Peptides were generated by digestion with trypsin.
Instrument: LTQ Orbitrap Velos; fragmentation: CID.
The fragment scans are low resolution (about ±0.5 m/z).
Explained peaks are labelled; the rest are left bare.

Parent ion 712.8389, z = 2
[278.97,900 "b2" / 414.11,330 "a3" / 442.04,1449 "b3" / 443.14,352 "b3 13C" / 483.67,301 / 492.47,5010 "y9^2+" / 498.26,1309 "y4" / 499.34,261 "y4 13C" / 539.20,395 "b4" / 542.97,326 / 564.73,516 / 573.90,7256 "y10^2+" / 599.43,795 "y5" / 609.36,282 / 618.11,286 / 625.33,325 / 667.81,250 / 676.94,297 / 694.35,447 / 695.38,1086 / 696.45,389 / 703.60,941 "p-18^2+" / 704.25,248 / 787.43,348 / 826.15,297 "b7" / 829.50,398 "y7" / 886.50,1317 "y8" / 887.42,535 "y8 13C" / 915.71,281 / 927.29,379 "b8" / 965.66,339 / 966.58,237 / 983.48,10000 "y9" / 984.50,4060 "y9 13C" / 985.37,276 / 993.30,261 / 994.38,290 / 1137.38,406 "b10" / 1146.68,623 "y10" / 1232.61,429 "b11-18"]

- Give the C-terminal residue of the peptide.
  R, arginine.

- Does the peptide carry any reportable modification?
  No modifications to list.

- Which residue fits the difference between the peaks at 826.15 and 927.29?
  It works out to 101.14, which fits threonine (T) (residue mass 101.05).

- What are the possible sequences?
  YDYPGDDTPIIR - 99%

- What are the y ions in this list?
  y4, y5, y7, y8, y9 and y10.

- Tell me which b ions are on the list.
  b2, b3, b4, b7, b8 and b10.